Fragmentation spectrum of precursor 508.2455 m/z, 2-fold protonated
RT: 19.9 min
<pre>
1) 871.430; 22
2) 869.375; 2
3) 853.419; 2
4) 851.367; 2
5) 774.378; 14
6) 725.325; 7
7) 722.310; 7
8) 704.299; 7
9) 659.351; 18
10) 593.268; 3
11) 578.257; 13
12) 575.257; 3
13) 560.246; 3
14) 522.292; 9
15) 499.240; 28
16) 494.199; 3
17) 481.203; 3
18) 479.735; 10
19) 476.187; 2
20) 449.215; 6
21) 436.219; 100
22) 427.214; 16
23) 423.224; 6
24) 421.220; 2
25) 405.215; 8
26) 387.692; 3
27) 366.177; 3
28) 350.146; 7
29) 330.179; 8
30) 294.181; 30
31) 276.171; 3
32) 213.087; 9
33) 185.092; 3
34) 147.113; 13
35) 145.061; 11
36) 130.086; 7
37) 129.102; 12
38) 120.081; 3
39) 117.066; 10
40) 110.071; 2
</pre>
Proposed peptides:
- GSPDHVEFK - 0.99
PTMs: none | Explained intensity: 99% | Order not fixed by the main ion series: none
Peak labels: imm H (110.071) | a2 (117.066) | imm F (120.081) | y1-H2O (129.102) | y1-NH3 (130.086) | b2 (145.061) | y1 (147.113) | internal SP (185.092) | internal PD (213.087) | y2-H2O (276.171) | y2 (294.181) | y5 2+ (330.179) | internal PDH (350.146) | internal HVE (366.177) | y6 2+ (387.692) | y3-H2O (405.215) | y3 (423.224) | y7-H2O 2+ (427.214) | y7 2+ (436.219) | internal PDHV (449.215) | b5-H2O (476.187) | y8 2+ (479.735) | internal DHVE (481.203) | b5 (494.199) | parent-H2O 2+ (499.240) | y4 (522.292) | b6-H2O (575.257) | internal PDHVE (578.257) | b6 (593.268) | y5 (659.351) | b7-H2O (704.299) | b7 (722.310) | internal PDHVEF (725.325) | y6 (774.378) | b8-H2O (851.367) | y7-H2O (853.419) | b8 (869.375) | y7 (871.430)

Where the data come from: Sample conditions: run type: standard. MS2 fragmentation method: HCD. The sample consists of synthetic peptides.